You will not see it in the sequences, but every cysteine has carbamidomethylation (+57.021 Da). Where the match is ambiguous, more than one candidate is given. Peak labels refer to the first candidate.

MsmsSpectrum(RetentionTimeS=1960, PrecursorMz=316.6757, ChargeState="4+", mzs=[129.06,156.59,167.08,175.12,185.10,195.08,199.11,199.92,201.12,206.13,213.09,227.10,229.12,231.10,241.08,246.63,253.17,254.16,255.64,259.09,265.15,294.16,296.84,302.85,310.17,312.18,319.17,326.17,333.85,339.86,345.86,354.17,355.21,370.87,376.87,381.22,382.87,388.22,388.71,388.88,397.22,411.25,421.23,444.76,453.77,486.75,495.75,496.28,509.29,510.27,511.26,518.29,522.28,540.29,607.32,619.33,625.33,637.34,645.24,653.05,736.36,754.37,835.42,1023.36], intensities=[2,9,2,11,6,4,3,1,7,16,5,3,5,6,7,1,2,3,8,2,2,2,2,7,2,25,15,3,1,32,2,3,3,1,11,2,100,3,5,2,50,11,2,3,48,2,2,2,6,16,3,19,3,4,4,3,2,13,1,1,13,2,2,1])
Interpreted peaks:
175.12	y1 +R
312.18	y2 +H
156.59	y2++
411.25	y3 +V
206.13	y3++
540.29	y4 +E
637.34	y5 +P
319.17	y5++
397.22	y6++ +R
265.15	y6+++
453.77	y7++ +I
302.85	y7+++
518.29	y8++ +E
345.86	y8+++
388.88	y9+++ +E
229.12	b2 +VE
522.28	y4-H2O
619.33	y5-H2O
310.17	y5-H2O++
388.22	y6-H2O++
388.71	y6-NH3++
444.76	y7-H2O++
509.29	y8-H2O++
201.12	a2
199.11	int. PE-CO
227.10	int. PE
231.10	int. EE-CO
241.08	int. EE-H2O
254.16	int. RP
259.09	int. EE
326.17	int. PEV
Putative IDs:
* VEEIRPEVHR | 99%
Formula: C54H90N18O17
Calculated monoisotopic mass: 1262.6731 Da
Backbone bonds with an ion: 9 of 9
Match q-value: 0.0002
Species: Schizosaccharomyces pombe
Neutral mass: 1262.674 Da

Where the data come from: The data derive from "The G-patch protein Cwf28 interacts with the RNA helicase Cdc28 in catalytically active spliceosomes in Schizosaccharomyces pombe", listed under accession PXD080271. Species: Schizosaccharomyces pombe. The study asks which proteins associate with the essential fission yeast G-patch protein Cwf28, to place it within the spliceosome. Native Cwf28-containing complexes were isolated by tandem affinity purification from a TAP-tagged strain and identified by LC-MS/MS. Two biological replicates were each measured in technical duplicate, with no control pulldown. Sample conditions: strain: h- cwf28-TAP::KanMX4; genotype: Cwf28 C-terminally TAP-tagged; material: tandem affinity purification eluate from cells; treatment: bait: Cwf28-TAP; medium: YE + 5S, 32 °C; extract: tandem affinity purification, tryptic digest. Proteins were proteolysed with trypsin. Acquisition: HCD on LTQ Orbitrap Elite.